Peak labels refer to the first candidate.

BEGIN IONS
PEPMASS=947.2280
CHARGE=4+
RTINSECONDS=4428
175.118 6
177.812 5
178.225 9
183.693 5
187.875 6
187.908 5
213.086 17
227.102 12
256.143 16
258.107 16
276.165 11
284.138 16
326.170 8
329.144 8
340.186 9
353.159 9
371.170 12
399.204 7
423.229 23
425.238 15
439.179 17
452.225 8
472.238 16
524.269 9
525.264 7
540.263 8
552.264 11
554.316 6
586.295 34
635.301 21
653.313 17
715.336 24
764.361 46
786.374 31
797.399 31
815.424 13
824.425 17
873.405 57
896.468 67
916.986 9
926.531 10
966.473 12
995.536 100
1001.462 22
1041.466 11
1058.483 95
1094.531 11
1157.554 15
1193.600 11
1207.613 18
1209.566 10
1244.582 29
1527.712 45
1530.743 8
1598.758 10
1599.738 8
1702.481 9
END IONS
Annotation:
ion	m/z
y1	175.12
int(DP)	213.09
int(PE)	227.10
int(PW-28)	256.14
int(AEG)	258.11
y2	276.17
int(PW)	284.14
int(PDL)	326.17
int(AEGA)	329.14
b3-17	340.19
int(PWS-18)	353.16
int(PWS)	371.17
b7^2	399.20
y3	423.23
int(PDLV)	425.24
int(PDPE)	439.18
b4	472.24
b5-17	552.26
int(PELTL)	554.32
y4	586.30
int(PDPELT)	653.31
y5	715.34
y13^2	764.36
y6	786.37
b7	797.40
b15-18^2	815.42
b15^2	824.43
y7	873.41
b8	896.47
b9	995.54
y8	1001.46
y9-17	1041.47
y9	1058.48
y10	1157.55
b11	1207.61
y11	1244.58
y13	1527.71
y14	1598.76
Sequences that fit:
1) KEVDPDLVVPDPELTLAEGAVAPWSVGQSAEYFTR | 0.99
PTMs: none | Elemental formula: C171H261N41O56 | Theoretical neutral mass: 3784.8836 Da | Source protein: UvrABC system protein A (uvrA, A0QYW4) | Species: Mycolicibacterium smegmatis | Observed mass: 3784.883 Da | Order not fixed by the main ion series: K1-D4, P5-L7, P10-D11, P12-T15, L16-V21, P23-W24

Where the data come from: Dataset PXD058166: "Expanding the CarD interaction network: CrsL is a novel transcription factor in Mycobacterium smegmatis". Sampled organism(s): Mycolicibacterium smegmatis. The sample: material: cells; genotype: wild type (untagged); time: exponential phase (6 h); medium: Middlebrook 7H9 with 0.2% glycerol and 0.05% Tween 80; extract: anti-FLAG immunoprecipitation eluate. The protein sample was treated with trypsin for digestion. Data were collected with HCD fragmentation on Orbitrap Fusion Lumos.